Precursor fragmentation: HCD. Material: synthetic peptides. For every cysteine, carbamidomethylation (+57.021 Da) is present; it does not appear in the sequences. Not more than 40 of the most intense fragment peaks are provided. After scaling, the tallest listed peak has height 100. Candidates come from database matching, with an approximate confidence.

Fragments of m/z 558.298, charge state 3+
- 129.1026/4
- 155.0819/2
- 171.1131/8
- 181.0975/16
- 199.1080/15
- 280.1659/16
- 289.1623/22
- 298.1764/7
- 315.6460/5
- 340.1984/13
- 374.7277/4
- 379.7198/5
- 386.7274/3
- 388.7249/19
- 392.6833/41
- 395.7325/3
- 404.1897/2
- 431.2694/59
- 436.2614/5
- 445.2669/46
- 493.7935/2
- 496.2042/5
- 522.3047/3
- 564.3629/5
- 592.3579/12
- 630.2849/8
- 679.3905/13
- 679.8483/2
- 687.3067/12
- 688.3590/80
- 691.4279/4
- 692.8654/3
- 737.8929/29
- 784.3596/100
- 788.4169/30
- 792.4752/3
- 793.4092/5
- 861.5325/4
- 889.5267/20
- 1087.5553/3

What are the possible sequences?
PTVPRQPLPGPEDNR
How sure: secure

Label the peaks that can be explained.
y(2) at 289.16; y(3) at 404.19; y(5) at 630.28; y(5)++ at 315.65; y(6) at 687.31; y(7) at 784.36; y(7)++ at 392.68; y(12)++ at 688.36; y(13)++ at 737.89; y(14)++ at 788.42; b(2) at 199.11; b(3) at 298.18; b(6) at 679.39; b(6)++ at 340.20; b(7)++ at 388.72; b(8) at 889.53; b(8)++ at 445.27; b(9)++ at 493.79; b(10)++ at 522.30; b(13)++ at 692.87; y(12)-NH3++ at 679.85; b(2)-H2O at 181.10; b(3)-H2O at 280.17; b(7)-H2O++ at 379.72; b(8)-H2O++ at 436.26; a(2) at 171.11; a(8) at 861.53; int(PG) at 155.08; int(PGPED) at 496.20; int(PRQPL) at 592.36

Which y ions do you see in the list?
y2, y3, y5, y6, y7, y12, y13 and y14.

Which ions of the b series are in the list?
b2, b3, b6, b7, b8, b9, b10 and b13.

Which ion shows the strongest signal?
That peak, m/z 784.3596, is y(7): the last 7 residues (PGPEDNR), charge 1+.